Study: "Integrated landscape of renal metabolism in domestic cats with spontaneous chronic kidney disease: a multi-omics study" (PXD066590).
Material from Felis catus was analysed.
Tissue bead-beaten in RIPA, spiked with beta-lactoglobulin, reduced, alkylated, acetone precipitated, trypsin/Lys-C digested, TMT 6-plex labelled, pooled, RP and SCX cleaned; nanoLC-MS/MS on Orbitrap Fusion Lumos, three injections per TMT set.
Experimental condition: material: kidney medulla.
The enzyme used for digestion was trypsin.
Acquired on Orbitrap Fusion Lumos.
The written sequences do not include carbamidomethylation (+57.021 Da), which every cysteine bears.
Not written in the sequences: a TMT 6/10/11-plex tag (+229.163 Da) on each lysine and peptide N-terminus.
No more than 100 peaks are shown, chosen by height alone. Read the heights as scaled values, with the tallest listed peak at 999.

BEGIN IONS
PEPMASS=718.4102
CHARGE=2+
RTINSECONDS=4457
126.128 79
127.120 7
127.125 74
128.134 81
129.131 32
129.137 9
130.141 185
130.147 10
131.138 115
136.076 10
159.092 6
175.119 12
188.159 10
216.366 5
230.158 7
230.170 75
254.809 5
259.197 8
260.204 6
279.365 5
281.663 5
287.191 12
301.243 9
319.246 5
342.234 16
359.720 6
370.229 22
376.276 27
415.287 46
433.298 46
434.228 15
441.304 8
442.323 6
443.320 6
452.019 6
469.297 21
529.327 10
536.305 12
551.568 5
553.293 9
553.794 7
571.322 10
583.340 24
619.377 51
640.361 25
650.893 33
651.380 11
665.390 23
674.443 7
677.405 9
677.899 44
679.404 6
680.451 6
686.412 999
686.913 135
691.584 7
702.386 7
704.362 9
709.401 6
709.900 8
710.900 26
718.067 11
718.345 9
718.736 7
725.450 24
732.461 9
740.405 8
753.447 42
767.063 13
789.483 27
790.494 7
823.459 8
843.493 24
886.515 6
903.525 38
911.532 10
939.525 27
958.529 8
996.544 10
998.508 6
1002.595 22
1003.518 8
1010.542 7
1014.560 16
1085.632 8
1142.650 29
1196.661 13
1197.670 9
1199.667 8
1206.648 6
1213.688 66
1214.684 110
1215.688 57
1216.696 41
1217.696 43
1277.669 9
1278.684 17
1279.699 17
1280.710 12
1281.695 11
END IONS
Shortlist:
- GM[+15.9949]VNGLWGK [highly likely]
Elemental formula: C59[13C]8H108N14[15N]2O16S; Mass error: -0.0 ppm; Share of listed intensity explained: 71%; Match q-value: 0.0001; Observed mass: 1434.806 Da
Fragment annotation:
126.128	tag reporter
127.120	tag reporter
127.125	tag reporter
128.134	tag reporter
129.131	tag reporter
129.137	tag reporter
130.141	tag reporter
130.147	tag reporter
131.138	tag reporter
159.092	immonium W
230.170	tag ion
259.197	a1
287.191	b1
370.229	b2-CH4SO
376.276	y1
415.287	y2-H2O
433.298	y2
434.228	b2
469.297	b3-CH4SO
583.340	b4-CH4SO
619.377	y3
640.361	b5-CH4SO
686.412	p-CH4SO(2+)
686.913	p-CH4SO(2+) 13C
704.362	b5
709.401	p-H2O(2+)
709.900	p-NH3(2+)
732.461	y4
753.447	b6-CH4SO
789.483	y5
903.525	y6
939.525	b7-CH4SO
996.544	b8-CH4SO
1002.595	y7
1003.518	b7
1085.632	y8-CH4SO